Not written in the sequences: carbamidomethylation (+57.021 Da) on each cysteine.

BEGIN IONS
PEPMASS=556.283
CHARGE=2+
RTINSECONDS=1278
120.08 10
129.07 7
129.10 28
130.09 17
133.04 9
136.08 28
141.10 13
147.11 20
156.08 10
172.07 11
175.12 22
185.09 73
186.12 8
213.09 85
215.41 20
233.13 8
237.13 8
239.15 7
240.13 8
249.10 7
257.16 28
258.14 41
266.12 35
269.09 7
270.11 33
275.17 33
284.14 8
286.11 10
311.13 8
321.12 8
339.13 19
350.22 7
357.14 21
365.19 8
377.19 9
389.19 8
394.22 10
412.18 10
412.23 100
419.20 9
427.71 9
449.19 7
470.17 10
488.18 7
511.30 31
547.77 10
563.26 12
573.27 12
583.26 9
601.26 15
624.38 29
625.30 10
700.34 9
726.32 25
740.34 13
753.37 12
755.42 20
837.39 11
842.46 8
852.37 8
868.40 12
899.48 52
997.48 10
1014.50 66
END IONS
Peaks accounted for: 147.11 is y1 +K | 275.17 is y2 +Q | 412.23 is y3 +H | 511.30 is y4 +V | 624.38 is y5 +L | 755.42 is y6 +M | 842.46 is y7 +S | 899.48 is y8 +G | 1014.50 is y9 +D | 213.09 is b2 +PD | 270.11 is b3 +G | 357.14 is b4 +S | 488.18 is b5 +M | 601.26 is b6 +L | 700.34 is b7 +V | 837.39 is b8 +H | 419.20 is b8^2 | 129.10 is y1-18 | 130.09 is y1-17 | 257.16 is y2-18 | 258.14 is y2-17 | 394.22 is y3-18 | 997.48 is y9-17 | 339.13 is b4-18 | 470.17 is b5-18 | 583.26 is b6-18 | 185.09 is a2 | 573.27 is a6 | 547.77 is p-17^2 | 237.13 is VH internal | 266.12 is HQ internal | 350.22 is LVH internal | 365.19 is VHQ internal | 389.19 is GSML internal
Potential peptides:
- PDGSMLVHQK - near certain
Mods: none
Explained intensity: 73%
Backbone bonds with an ion: 9 of 9
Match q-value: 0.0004
Neutral mass: 1110.551 Da
Order not shown by the fragments: none

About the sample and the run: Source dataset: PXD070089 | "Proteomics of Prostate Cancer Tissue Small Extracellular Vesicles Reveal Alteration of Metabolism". This one is from Mus musculus. Conditions of this sample: material: prostate tissue small extracellular vesicles; extract: ultracentrifugation with iodixanol density cushion. The proteins underwent trypsin digestion. Which instrument and fragmentation? Q Exactive HF and HCD.